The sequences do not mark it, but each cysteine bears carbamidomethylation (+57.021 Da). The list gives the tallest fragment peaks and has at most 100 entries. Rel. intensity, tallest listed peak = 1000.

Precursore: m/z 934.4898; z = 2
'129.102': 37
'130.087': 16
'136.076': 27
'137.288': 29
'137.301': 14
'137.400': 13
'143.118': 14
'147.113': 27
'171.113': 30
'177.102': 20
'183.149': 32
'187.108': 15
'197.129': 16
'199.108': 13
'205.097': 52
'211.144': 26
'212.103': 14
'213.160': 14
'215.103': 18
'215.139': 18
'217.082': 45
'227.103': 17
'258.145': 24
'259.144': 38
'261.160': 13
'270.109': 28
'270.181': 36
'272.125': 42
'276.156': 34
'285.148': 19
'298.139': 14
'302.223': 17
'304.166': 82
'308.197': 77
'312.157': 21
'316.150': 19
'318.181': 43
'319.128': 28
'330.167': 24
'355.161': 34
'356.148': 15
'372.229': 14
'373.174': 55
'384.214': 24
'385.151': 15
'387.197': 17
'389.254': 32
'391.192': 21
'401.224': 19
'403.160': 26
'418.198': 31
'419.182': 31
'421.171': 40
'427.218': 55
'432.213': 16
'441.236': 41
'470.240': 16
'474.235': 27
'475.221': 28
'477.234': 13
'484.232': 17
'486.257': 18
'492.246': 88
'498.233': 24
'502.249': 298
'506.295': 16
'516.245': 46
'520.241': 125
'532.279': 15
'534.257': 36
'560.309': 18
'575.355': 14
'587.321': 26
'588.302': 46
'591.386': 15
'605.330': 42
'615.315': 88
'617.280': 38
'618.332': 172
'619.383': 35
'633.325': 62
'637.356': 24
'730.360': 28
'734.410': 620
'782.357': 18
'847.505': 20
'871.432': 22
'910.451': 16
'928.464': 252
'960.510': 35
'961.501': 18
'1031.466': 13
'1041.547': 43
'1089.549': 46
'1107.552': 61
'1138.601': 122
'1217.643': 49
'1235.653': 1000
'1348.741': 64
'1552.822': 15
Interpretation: TDVGFLPPLPTLDPEEK
Assignment confidence: 99%
Calculated mass: 1866.9615 Da
Mass error: +1.9 ppm
Share of listed intensity explained: 66%
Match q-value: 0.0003
Order taken from the database: T1-D2, P10-T11, P14-E15
Labelled peaks: 147.113 is y1, 276.156 is y2, 502.249 is y4, 617.280 is y5, 730.360 is y6, 928.464 is y8, 1041.547 is y9, 1235.653 is y11, 618.332 is y11^2, 1348.741 is y12, 1552.822 is y14, 217.082 is b2, 316.150 is b3, 373.174 is b4, 520.241 is b5, 633.325 is b6, 1138.601 is b11, 129.102 is y1-H2O, 130.087 is y1-NH3, 258.145 is y2-H2O, 910.451 is y8-H2O, 1217.643 is y11-H2O, 298.139 is b3-H2O, 355.161 is b4-H2O, 615.315 is b6-H2O, 492.246 is a5, 605.330 is a6, 171.113 is internal PT-CO, 177.102 is internal GF-CO, 183.149 is internal LP-CO, 187.108 is internal DV-CO, 197.129 is internal TL-H2O, 199.108 is internal PT, 205.097 is internal GF, 211.144 is internal LP, 215.103 is internal DV, 215.139 is internal TL, 227.103 is internal PE, 261.160 is internal FL, 272.125 is internal DVG, 304.166 is internal VGF, 308.197 is internal LPP, 312.157 is internal TLD-H2O, 318.181 is internal GFL, 330.167 is internal TLD, 356.148 is internal PEE, 427.218 is internal PTLD, 506.295 is internal PPLPT, 619.383 is internal PPLPTL, 637.356 is internal PLPTLD

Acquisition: The sample material stems from Ursus arctos arctos. Enzyme: trypsin. Fragment spectra were generated by HCD and measured on Q Exactive HF.